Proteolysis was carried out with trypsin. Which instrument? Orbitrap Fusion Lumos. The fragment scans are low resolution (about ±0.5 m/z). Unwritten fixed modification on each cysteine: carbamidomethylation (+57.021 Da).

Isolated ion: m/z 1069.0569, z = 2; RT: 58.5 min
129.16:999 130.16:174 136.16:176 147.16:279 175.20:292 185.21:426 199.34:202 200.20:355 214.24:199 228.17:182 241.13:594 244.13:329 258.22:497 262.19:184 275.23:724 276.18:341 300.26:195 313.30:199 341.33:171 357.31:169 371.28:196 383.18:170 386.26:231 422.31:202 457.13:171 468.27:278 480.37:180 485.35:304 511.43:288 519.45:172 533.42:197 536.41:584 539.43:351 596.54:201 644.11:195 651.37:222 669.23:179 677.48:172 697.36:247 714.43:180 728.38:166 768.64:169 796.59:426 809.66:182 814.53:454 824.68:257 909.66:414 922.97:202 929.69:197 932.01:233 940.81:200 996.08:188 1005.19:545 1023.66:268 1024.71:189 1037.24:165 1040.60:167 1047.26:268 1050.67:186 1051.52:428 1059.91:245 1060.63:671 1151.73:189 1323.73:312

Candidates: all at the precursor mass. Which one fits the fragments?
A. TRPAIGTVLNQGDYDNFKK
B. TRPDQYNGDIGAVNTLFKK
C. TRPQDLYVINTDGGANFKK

Selected: A, TRPAIGTVLNQGDYDNFKK.

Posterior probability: 99%
Fragment assignments: 147.16 y1; 275.23 y2; 422.31 y3; 536.41 y4; 651.37 y5; 814.53 y6; 940.81 y17^2; 258.22 b2; 539.43 b5; 596.54 b6; 697.36 b7; 796.59 b8; 909.66 b9; 1023.66 b10; 1151.73 b11; 1323.73 b13; 996.08 b18^2; 129.16 y1-H2O; 519.45 y4-NH3; 241.13 b2-NH3; 511.43 a5; 768.64 a8; 136.16 Imm-Y; 1024.71 b10+i